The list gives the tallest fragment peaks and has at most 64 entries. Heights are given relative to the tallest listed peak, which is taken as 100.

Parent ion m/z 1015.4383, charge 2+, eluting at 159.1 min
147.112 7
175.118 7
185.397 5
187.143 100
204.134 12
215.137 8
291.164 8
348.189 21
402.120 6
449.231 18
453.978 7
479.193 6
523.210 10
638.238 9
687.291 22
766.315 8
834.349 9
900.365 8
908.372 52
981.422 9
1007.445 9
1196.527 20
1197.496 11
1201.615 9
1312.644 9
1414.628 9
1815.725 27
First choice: TIGGGDDAFNTFFSETGSGK with a sodium ion in place of a proton (+21.982 Da); the site is not settled
Assignment confidence: 0.90
Measured neutral mass: 2028.862 Da
Fragment matches:
y1	147.112
y2	204.134
y3	291.164
y4	348.189
y5	449.231
y9	981.422
y13	1414.628
y18	1815.725
y18++	908.372
b2	215.137
b8	687.291
b9	834.349
b12	1196.527
a2	187.143

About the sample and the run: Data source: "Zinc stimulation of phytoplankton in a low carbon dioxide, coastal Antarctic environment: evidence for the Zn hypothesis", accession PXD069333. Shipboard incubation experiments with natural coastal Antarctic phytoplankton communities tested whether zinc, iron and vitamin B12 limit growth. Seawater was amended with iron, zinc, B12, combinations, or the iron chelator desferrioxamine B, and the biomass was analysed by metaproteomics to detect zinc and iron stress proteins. Sample conditions: organism: marine phytoplankton community (marine metagenome); material: seawater particulate biomass on GFF filter; setting: coastal Antarctic surface ocean, shipboard incubation. The digestion used trypsin. MS/MS acquired on Orbitrap Fusion.